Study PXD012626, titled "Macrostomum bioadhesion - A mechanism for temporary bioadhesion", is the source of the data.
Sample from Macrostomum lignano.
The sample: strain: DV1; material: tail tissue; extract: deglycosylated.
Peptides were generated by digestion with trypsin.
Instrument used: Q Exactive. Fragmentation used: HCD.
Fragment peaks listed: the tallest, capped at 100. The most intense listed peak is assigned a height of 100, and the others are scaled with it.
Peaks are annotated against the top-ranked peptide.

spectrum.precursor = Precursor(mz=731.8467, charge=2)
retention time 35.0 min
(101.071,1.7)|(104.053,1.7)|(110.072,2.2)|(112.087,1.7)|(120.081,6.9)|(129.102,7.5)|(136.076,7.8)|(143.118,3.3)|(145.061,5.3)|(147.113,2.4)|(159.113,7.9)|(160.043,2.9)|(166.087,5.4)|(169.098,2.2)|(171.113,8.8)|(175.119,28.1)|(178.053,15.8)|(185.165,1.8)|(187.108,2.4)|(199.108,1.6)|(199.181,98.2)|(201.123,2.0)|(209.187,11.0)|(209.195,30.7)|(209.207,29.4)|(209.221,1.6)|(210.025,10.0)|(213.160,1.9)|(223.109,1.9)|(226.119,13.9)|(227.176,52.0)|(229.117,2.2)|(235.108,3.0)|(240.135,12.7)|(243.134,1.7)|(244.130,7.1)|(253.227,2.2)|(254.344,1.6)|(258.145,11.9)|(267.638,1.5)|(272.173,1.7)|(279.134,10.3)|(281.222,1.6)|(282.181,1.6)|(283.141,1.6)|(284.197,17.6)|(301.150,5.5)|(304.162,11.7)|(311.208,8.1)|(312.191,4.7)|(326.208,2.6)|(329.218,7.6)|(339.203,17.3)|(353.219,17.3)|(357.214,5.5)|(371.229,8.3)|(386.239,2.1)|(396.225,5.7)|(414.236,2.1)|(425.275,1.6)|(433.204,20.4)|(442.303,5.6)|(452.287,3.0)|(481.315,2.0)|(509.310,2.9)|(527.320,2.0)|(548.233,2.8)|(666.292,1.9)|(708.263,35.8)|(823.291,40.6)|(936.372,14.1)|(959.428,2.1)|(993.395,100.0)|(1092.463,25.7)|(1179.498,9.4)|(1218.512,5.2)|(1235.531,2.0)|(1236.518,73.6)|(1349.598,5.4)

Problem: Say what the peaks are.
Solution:
imm(R-NH3): 112.087
LG-CO internal: 143.118
GS internal: 145.061
SV-CO internal: 159.113
SV-H2O internal: 169.098
LG internal: 171.113
y1: 175.119
SV internal: 187.108
a2: 199.181
ID-CO internal: 201.123
GSV-H2O internal: 226.119
b2: 227.176
ID internal: 229.117
LGS-H2O internal: 240.135
GSV internal: 244.130
LGS internal: 258.145
b3: 284.197
GSVG internal: 301.150
y2: 304.162
b4-H2O: 353.219
LGSV internal: 357.214
b4: 371.229
y3: 433.204
b5-H2O: 452.287
b6-H2O: 509.310
b6: 527.320
y4: 548.233
y5: 708.263
y6: 823.291
y7: 936.372
y8: 993.395
y9: 1092.463
y10: 1179.498
y11-H2O: 1218.512
y11: 1236.518
y12: 1349.598

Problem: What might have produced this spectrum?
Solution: ILGSVGIDC[Carbamidomethyl]DEER 0.99

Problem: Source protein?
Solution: Large ribosomal subunit protein P2 (BOX15_Mlig024093g1, A0A267EPU5), residues 46 to 58; number of other genes with the same peptide: 1.

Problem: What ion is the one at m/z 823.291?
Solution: m/z 823.291 = y6; the last 6 residues (DCDEER), charge 1+.

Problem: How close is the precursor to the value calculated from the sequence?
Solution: The theoretical value, m/z 731.8458, yields a relative error of +1.3 ppm.